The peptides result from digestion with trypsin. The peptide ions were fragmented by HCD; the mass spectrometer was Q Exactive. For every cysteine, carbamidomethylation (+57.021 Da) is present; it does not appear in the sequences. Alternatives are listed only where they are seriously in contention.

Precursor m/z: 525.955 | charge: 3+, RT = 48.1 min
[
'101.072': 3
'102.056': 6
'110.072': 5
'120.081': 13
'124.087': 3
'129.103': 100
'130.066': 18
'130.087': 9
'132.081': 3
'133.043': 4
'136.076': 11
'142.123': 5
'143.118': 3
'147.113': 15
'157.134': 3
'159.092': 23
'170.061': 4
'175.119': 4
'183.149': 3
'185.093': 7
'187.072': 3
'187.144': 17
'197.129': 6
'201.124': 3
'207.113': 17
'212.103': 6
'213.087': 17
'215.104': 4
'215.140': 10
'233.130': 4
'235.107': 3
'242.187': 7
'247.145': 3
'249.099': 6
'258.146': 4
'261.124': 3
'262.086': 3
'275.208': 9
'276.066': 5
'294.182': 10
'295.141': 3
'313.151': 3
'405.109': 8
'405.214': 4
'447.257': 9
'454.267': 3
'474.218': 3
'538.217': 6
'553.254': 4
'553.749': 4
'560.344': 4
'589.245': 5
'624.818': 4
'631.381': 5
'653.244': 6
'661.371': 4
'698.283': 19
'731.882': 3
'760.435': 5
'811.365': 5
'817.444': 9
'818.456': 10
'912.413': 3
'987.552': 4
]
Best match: ITLNM(+15.99)GLGEAIGDKK, near certain
Cleavages seen: 10 of 14
Observed mass: 1574.843 Da
Peak identities:
imm E: 102.06
y1-H2O: 129.10
y1-NH3: 130.09
y1: 147.11
a2: 187.14
b2-H2O: 197.13
b2: 215.14
y2: 275.21
y4: 447.26
y5: 560.34
y12(2+): 624.82
y6: 631.38
y14(2+): 731.88
y8: 817.44
y10: 987.55